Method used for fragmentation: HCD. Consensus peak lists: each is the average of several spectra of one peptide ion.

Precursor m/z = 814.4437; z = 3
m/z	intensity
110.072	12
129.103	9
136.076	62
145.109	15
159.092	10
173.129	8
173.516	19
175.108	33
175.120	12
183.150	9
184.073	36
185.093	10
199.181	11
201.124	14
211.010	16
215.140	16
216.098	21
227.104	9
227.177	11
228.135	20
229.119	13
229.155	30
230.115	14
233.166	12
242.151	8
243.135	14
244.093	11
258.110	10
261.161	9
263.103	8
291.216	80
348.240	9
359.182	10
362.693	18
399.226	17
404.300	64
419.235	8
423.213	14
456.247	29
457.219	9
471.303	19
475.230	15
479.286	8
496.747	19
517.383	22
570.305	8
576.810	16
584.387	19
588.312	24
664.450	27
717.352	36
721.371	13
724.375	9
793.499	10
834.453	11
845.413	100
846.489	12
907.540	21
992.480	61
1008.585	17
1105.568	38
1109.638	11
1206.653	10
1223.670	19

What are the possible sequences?
[iTRAQ4plex]-ENSLEQFLINTTNEFILK[iTRAQ4plex]
P(correct): 99%

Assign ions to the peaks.
145.109 -> tag ion, 173.129 -> internal SL-CO, 199.181 -> internal LI-CO, 201.124 -> internal SL, 215.140 -> internal LE-CO, 216.098 -> internal NT, 227.177 -> internal LI, 228.135 -> internal IN, 230.115 -> internal EQ-CO, 233.166 -> internal FL-CO, 243.135 -> internal LE, 244.093 -> internal NE, 258.110 -> internal EQ, 261.161 -> internal FL, 291.216 -> y1, 404.300 -> y2, 457.219 -> b3-H2O, 475.230 -> b3, 517.383 -> y3, 570.305 -> b4-H2O, 588.312 -> b4, 664.450 -> y4, 717.352 -> b5, 793.499 -> y5, 845.413 -> b6, 907.540 -> y6, 992.480 -> b7, 1008.585 -> y7, 1105.568 -> b8, 1109.638 -> y8, 1206.653 -> y9-NH3, 1223.670 -> y9

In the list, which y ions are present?
y1, y2, y3, y4, y5, y6, y7, y8 and y9.

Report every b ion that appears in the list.
b3, b4, b5, b6, b7 and b8.